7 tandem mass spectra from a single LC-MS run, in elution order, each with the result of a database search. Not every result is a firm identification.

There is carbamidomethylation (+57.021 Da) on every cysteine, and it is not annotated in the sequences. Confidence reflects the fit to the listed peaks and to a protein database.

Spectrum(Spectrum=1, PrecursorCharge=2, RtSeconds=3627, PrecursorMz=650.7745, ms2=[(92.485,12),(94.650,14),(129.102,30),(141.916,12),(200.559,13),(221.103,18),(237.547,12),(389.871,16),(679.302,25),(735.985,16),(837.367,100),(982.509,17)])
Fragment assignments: 679.302 y5, 837.367 y7
Sequences that fit: {"DSNFGTACICR": 0.60}

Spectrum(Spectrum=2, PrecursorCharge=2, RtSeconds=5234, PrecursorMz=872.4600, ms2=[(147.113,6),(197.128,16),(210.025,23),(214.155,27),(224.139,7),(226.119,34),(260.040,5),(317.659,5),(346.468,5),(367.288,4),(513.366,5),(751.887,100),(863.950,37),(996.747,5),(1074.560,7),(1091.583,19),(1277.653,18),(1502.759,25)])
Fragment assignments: 147.113 y1, 1091.583 y9, 1277.653 y10, 1502.759 y12, 751.887 y12++, 224.139 b2-H2O, 214.155 a2, 863.950 prec-NH3++, 226.119 int. PQ
Sequences that fit: {"QLPQWTENKVEMIK": 0.90}
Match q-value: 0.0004

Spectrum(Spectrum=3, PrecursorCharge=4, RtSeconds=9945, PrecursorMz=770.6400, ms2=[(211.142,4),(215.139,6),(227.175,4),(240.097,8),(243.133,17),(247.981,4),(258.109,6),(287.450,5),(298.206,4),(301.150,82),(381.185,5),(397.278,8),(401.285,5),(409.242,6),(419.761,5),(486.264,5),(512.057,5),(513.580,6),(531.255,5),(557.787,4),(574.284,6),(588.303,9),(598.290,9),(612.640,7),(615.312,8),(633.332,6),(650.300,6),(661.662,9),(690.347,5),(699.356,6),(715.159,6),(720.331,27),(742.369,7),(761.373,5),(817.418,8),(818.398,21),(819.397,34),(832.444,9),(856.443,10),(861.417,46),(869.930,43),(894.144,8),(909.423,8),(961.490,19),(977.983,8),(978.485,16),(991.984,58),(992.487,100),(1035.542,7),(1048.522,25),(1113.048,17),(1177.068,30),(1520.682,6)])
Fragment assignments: 301.150 y3, 588.303 b4, 720.331 b12++, 513.580 b13+++, 819.397 b14++, 869.930 b15++, 612.640 b16+++, 991.984 b17++, 661.662 b17+++, 1048.522 b18++, 699.356 b18+++, 1113.048 b19++, 742.369 b19+++, 1177.068 b20++, 861.417 b15-NH3++, 215.139 int. IE-CO, 227.175 int. LL, 240.097 int. EQ-H2O, 243.133 int. IE, 258.109 int. EQ, 615.312 int. PFIEQ, 992.487 b17++ 13C
Sequences that fit: {"FRFHPTAWSHGDVVTPFIEQLLAEPAN": 0.90}
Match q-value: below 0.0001

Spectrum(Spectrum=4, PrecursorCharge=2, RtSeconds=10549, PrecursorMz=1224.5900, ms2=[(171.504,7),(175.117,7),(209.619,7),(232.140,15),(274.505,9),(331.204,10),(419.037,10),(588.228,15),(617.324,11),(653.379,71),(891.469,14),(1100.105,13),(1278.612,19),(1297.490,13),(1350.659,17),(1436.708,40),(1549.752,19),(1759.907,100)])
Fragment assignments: 175.117 y1, 232.140 y2, 331.204 y3, 891.469 y8, 1278.612 y11, 1436.708 y13, 1549.752 y14, 1759.907 y16, 588.228 b5
Sequences that fit: {"TNEGWTPLLSASNWANFEVVGR": 0.90}
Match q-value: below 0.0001

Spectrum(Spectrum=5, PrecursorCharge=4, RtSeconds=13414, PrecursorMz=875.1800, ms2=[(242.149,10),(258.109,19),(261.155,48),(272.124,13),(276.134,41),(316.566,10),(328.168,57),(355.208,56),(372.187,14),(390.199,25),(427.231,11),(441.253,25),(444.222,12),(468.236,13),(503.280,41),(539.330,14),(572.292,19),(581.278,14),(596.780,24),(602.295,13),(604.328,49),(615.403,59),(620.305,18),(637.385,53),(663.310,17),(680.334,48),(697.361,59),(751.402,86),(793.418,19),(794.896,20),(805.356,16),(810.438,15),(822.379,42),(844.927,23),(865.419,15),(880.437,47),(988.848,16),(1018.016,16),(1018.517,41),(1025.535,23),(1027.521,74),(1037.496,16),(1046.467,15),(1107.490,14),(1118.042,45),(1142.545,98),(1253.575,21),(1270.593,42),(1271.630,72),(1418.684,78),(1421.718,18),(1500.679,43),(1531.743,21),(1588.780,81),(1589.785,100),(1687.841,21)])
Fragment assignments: 355.208 y3, 539.330 y5, 1027.521 y9, 1142.545 y10, 1271.630 y11, 1418.684 y12, 1531.743 y13, 1588.780 y14, 794.896 y14++, 1687.841 y15, 1018.016 y18++, 1118.042 y20++, 276.134 b2, 620.305 b6, 822.379 b8, 1253.575 y11-H2O, 602.295 b6-H2O, 805.356 b8-NH3, 272.124 int. EAA, 1589.785 y14 13C
Sequences that fit: {"FQSSAVMALQEAAEAYLVGLFEDTNLCAIHAK": 0.90}
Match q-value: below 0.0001
Looks chimeric with: INAQGNVLSQWTLPMVLMTEQDFEFTLENK (4+), giving 261.155 y2, 390.199 y3, 427.231 b4, 503.280 y4, 604.328 y5, 697.361 b7, 880.437 y7, 1025.535 b10, 1270.593 y10, 1500.679 y12

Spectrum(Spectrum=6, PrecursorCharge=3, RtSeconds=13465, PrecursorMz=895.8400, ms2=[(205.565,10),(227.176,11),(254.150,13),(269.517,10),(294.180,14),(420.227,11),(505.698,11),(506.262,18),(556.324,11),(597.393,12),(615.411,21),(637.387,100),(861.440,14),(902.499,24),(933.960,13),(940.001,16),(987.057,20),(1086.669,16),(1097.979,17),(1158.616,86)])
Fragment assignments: 294.180 y2, 506.262 y4, 861.440 y7, 1158.616 y10, 902.499 b8
Sequences that fit: {"IALFDQTLIASLLQPLSLNQPDFK": 0.60}

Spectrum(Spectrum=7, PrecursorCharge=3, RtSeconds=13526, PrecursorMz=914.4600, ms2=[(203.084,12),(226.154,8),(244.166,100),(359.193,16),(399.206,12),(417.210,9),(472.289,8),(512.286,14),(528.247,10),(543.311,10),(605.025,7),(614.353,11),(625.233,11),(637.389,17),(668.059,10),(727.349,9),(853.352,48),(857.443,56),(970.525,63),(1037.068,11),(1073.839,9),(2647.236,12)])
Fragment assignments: 244.166 y2, 359.193 y3, 543.311 y5, 614.353 y6, 857.443 y8, 970.525 y9, 203.084 b2, 417.210 b4, 226.154 y2-H2O, 399.206 b4-H2O, 512.286 b5-H2O
Sequences that fit: {"MAITIEPGCYFIDFLLNEALADPK": 0.90}
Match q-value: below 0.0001

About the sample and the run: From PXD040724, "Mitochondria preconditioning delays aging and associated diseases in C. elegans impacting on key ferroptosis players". Species of origin: Caenorhabditis elegans. Experimental condition: material: whole worms; extract: tryptic digest of worm lysate. The peptides come from proteins digested with trypsin. The data come from Q Exactive.